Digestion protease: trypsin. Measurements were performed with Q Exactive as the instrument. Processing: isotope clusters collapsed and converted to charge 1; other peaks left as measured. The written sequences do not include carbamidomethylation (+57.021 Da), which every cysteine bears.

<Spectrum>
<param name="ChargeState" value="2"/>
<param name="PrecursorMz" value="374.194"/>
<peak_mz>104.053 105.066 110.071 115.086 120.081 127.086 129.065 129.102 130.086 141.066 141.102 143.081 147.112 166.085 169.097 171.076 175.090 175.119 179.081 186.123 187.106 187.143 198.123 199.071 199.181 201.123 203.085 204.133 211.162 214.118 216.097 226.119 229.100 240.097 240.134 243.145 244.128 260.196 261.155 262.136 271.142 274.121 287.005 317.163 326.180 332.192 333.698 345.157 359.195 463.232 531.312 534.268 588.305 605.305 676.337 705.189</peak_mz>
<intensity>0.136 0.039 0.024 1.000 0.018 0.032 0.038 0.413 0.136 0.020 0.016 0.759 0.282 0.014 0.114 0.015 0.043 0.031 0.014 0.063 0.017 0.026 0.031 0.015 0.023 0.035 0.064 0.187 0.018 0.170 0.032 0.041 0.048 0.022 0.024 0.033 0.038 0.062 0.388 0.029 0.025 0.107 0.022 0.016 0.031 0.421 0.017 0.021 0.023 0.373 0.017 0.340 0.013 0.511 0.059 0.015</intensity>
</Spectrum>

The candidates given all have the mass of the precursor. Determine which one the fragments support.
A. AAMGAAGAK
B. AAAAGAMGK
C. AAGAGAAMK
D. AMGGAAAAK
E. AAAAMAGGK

Pick E, AAAAMAGGK. Looking at matched b and y ions, we get 5 for A, 8 for B, 5 for C, 3 for D and 10 for E.

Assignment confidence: firm
Interpreted peaks:
147.112 → y1 +K
204.133 → y2 +G
261.155 → y3 +G
332.192 → y4 +A
463.232 → y5 +M
534.268 → y6 +A
605.305 → y7 +A
676.337 → y8 +A
143.081 → b2 +AA
214.118 → b3 +A
129.102 → y1-18
130.086 → y1-17
187.106 → y2-17
243.145 → y3-18
244.128 → y3-17
115.086 → a2
186.123 → a3
129.065 → AG internal
175.090 → AM-28 internal
203.085 → AM internal
274.121 → AAM internal
345.157 → AAAM internal
104.053 → M immonium